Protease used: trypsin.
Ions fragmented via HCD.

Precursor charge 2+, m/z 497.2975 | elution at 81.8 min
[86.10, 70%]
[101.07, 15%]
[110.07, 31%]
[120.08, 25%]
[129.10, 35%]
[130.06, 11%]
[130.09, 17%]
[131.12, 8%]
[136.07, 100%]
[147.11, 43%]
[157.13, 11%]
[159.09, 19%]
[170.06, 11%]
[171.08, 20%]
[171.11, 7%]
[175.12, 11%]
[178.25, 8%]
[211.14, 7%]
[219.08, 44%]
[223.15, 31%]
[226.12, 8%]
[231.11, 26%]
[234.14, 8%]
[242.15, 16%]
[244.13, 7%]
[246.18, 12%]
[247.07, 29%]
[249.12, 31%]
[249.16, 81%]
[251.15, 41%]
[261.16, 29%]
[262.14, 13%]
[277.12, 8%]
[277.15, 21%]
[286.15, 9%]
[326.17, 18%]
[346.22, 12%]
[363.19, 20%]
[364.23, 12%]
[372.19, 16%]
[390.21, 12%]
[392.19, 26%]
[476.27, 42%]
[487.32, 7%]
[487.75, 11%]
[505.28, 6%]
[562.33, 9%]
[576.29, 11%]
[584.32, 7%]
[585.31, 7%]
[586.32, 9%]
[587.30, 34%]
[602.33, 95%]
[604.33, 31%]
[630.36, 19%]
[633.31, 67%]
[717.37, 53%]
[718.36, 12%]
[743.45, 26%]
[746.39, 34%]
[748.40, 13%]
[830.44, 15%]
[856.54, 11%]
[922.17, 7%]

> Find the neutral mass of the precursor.
992.580 Da, obtained as 2 × (m/z − 1.00728).

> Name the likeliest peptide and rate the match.
HLLPTWVK
Reliability: very high, 99%

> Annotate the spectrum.
147.11 is y1, 246.18 is y2, 630.36 is y5, 743.45 is y6, 856.54 is y7, 251.15 is b2, 364.23 is b3, 562.33 is b5, 748.40 is b6, 129.10 is y1-H2O, 130.09 is y1-NH3, 346.22 is b3-H2O, 223.15 is a2, 86.10 is immonium L/I, 110.07 is immonium H, 159.09 is immonium W

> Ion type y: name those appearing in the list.
y1, y2, y5, y6 and y7.